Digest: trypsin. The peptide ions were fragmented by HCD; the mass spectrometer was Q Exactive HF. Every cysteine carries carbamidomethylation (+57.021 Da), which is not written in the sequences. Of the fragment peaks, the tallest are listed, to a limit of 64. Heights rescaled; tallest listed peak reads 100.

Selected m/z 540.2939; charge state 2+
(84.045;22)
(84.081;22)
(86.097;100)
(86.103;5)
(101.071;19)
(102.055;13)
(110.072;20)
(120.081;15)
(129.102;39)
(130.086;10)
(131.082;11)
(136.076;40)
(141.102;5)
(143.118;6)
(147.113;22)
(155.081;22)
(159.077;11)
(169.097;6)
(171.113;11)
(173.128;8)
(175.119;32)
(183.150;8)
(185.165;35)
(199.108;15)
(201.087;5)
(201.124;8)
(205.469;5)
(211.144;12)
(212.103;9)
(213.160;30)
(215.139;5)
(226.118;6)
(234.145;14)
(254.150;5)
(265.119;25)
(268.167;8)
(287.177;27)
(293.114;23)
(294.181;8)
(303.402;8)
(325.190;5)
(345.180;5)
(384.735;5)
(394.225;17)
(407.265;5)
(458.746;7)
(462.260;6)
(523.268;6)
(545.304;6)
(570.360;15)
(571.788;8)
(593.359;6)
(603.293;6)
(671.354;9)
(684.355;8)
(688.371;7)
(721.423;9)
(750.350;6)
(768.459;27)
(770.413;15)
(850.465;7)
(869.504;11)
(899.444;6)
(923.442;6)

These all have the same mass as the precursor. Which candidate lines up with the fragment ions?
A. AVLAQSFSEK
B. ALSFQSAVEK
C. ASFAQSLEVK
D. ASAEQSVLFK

ASAEQSVLFK (D).

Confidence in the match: 0.99
Fragment ions: 147.113: y1; 294.181: y2; 407.265: y3; 593.359: y5; 721.423: y6; 850.465: y7; 159.077: b2; 129.102: y1-18; 130.086: y1-17; 212.103: b3-18; 131.082: a2; 84.045: Imm-E-18; 84.081: Imm-K-17; 86.097: Imm-L/I; 101.071: Imm-Q; 102.055: Imm-E; 120.081: Imm-F